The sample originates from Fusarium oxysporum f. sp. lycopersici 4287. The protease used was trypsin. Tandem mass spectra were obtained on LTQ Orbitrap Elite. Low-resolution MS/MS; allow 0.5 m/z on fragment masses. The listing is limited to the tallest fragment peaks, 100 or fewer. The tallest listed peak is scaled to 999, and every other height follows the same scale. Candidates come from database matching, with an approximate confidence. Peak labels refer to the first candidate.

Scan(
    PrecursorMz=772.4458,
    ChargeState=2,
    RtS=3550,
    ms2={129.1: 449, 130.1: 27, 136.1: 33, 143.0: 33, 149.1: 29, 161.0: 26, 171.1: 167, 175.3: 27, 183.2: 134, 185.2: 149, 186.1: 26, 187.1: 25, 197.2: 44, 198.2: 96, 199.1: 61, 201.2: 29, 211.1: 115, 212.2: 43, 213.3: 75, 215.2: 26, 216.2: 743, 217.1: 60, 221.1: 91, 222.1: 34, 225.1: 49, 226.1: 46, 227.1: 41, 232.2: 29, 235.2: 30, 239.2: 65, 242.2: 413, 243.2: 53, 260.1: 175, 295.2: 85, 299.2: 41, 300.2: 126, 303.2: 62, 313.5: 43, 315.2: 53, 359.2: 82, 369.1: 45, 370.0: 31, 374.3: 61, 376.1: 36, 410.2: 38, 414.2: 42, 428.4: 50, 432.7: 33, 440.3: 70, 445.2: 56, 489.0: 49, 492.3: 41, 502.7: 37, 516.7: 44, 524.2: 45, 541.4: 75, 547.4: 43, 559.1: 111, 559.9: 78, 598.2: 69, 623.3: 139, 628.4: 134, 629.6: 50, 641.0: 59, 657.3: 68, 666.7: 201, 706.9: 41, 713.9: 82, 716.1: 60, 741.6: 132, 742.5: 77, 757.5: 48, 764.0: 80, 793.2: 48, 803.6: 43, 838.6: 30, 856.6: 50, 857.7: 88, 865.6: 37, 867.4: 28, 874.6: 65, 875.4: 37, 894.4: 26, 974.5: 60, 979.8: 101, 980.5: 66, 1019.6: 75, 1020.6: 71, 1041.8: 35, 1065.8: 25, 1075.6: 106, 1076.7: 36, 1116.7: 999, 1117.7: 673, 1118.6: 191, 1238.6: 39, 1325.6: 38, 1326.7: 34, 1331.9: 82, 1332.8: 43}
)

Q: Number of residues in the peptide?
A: A total of 14 residues.

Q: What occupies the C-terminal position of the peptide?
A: Arginine, R.

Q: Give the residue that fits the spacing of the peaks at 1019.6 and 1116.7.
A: A difference of 97.1 is observed; it matches proline (P), residue mass 97.1.

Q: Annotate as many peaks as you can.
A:
- 136.1: immonium Y
- 175.3: y1
- 185.2: a2
- 213.3: b2
- 215.2: y2-NH3
- 232.2: y2
- 300.2: b3
- 428.4: b4
- 541.4: y5
- 559.1: y10++
- 623.3: y11++
- 628.4: y6
- 629.6: y6 isotope
- 666.7: y12++
- 741.6: y7
- 742.5: y7 isotope
- 803.6: b7
- 838.6: y8-H2O
- 856.6: y8
- 1019.6: y9
- 1116.7: y10
- 1117.7: y10 isotope
- 1331.9: y12
- 1332.8: y12 isotope

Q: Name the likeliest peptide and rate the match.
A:
1. LVSKPYDLSPVLGR [99%]

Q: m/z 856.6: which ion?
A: m/z 856.6 represents y8, namely the last 8 residues (DLSPVLGR), charge 1+.